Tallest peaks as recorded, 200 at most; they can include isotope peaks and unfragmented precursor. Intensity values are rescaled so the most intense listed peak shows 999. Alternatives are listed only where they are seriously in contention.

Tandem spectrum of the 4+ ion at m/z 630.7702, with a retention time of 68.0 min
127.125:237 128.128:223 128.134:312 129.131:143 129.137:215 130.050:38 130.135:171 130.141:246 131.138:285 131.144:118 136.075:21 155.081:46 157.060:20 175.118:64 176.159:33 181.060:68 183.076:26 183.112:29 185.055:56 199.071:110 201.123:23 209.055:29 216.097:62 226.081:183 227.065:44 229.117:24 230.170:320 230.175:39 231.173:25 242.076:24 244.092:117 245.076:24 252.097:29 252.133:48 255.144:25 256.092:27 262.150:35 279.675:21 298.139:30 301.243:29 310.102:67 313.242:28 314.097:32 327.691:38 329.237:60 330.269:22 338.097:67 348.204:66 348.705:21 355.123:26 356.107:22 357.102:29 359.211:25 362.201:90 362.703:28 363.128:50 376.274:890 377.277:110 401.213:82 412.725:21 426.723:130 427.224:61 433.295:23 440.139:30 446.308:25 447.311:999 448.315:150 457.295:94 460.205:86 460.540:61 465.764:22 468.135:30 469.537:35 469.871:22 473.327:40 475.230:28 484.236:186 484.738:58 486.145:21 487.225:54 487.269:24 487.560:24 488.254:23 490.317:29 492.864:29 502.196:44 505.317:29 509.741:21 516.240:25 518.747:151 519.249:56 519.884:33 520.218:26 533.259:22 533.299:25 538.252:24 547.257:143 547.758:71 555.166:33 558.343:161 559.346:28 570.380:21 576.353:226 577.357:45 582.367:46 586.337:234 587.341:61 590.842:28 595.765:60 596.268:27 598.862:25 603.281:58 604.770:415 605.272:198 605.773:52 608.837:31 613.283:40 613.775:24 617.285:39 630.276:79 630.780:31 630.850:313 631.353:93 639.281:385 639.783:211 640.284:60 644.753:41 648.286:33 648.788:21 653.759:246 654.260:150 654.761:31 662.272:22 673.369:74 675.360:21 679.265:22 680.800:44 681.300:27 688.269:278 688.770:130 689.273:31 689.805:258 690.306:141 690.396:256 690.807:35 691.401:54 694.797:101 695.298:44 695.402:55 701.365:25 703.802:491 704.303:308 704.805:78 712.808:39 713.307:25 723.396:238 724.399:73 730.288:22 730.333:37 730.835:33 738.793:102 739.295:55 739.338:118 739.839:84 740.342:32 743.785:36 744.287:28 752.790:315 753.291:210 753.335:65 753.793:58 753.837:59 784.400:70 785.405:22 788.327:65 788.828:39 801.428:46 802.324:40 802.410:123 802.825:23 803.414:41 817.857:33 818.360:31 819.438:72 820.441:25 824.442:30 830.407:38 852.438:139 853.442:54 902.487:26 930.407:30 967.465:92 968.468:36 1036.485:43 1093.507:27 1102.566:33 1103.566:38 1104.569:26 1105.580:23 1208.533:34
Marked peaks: 447.311 = y(2) | 376.274 = y(1) | 604.770 = b(9)-H3PO4++ | 230.170 = whole tag | 752.790 = b(11)-H3PO4++ | 128.134 = tag reporter | 131.138 = tag reporter | 688.269 = b(10)-H3PO4++ | 690.396 = y(4) | 653.759 = b(9)++ | 130.141 = tag reporter | 723.396 = b(4) | 127.125 = tag reporter | 586.337 = b(3) | 576.353 = y(3) | 128.128 = tag reporter | 129.137 = tag reporter | 753.291 = b(11)-H3PO4++ M+1 | 605.272 = b(9)-H3PO4++ M+1 | 484.236 = b(6)++ | 226.081 = internal EN-H2O | 130.135 = tag reporter | 558.343 = a(3) | 518.747 = b(7)-H3PO4++ | 654.260 = b(9)++ M+1 | 448.315 = y(2) M+1 | 129.131 = tag reporter | 547.257 = b(8)-H3PO4++ | 852.438 = b(5) | 688.770 = b(10)-H3PO4++ M+1 | 426.723 = b(5)++ | 802.410 = y(5)-NH3 | 131.144 = tag reporter | 244.092 = internal EN | 377.277 = y(1) M+1 | 457.295 = b(2) | 967.465 = b(6) | 362.201 = b(4)++ | 401.213 = y(5)-H2O++ | 673.369 = y(4)-NH3 | 724.399 = b(4) M+1 | 819.438 = y(5) | 547.758 = b(8)-H3PO4++ M+1 | 216.097 = internal EN-CO | 587.341 = b(3) M+1 | 427.224 = b(5)++ M+1 | 329.237 = b(1) | 484.738 = b(6)++ M+1 | 753.793 = b(11)-H3PO4++ M+2 | 519.249 = b(7)-H3PO4++ M+1 | 695.402 = a(4) | 691.401 = y(4) M+1 | 853.442 = b(5) M+1 | 605.773 = b(9)-H3PO4++ M+2 | 801.428 = y(5)-H2O | 577.357 = y(3) M+1 | 227.065 = internal ED-H2O | 1036.485 = b(7)-H3PO4 | 644.753 = b(9)-H2O++ | 803.414 = y(5)-NH3 M+1 | 802.324 = b(12)-H3PO4++ | 968.468 = b(6) M+1 | 1208.533 = b(9)-H3PO4 | 654.761 = b(9)++ M+2 | 689.273 = b(10)-H3PO4++ M+2 | 824.442 = a(5) | 301.243 = a(1) | 362.703 = b(4)++ M+1 | 559.346 = a(3) M+1 | 475.230 = b(6)-H2O++ | 1093.507 = b(8)-H3PO4 | 231.173 = whole tag M+1 | 820.441 = y(5) M+1 | 229.117 = internal EV | 245.076 = internal ED | 802.825 = b(12)-H3PO4++ M+1 | 201.123 = internal EV-CO | 279.675 = y(3)-H2O++
Putative peptide: (+229.16)-VQEHEDS(+79.97)GDS(+79.97)EVENEAK(+229.16)
Chance of being right: 0.99
Not ruled out: none close
Modifications: a TMT 6/10/11-plex tag on the N-terminus, phosphorylation on S7, phosphorylation on S10 and a TMT 6/10/11-plex tag on K17; Elemental formula: C91[13C]8H158N24[15N]2O46P2; Precursor error: +0.4 ppm; Share of listed intensity explained: 62%; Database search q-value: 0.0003; Protein match: U3 small nucleolar RNA-associated protein 18 homolog (UTP18, Q9Y5J1); Species: Homo sapiens; Observed mass: 2519.052 Da

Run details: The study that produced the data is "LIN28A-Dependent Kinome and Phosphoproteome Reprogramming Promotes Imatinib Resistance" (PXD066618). Sampled organism(s): Homo sapiens. Recorded for this sample: material: cells; medium: IMDM with GlutaMAX and 10% fetal bovine serum; extract: pSer/pThr phosphopeptides (Ti4+-IMAC). Peptides were generated by digestion with trypsin. Fragmentation: HCD; instrument: Q Exactive Plus.